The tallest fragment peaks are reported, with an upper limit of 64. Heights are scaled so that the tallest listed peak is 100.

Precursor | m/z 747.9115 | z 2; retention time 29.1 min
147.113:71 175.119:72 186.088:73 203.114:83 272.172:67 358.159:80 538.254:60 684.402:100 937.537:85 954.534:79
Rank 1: GGAQQVVEGQIRPR (0.90)
Mods: none; Molecular formula: C62H107N23O20; Calculated mass: 1493.8063 Da; Mass error: +1.5 ppm; Explained intensity: 49%; Bond coverage: 4 of 13; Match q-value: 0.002; Neutral mass: 1493.808 Da; Order not fixed by the main ion series: G1-A3, Q4-V6, V7-R12
Peaks accounted for:
175.119 → y1
272.172 → y2
954.534 → y8
186.088 → b3
937.537 → y8-NH3

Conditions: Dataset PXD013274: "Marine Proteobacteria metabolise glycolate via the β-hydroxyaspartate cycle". Derived from Paracoccus denitrificans PD1222. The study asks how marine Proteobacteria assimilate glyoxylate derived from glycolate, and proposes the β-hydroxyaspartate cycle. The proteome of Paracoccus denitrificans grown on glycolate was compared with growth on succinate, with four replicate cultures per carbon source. Peptides were produced with trypsin as the protease. Measured on Q Exactive.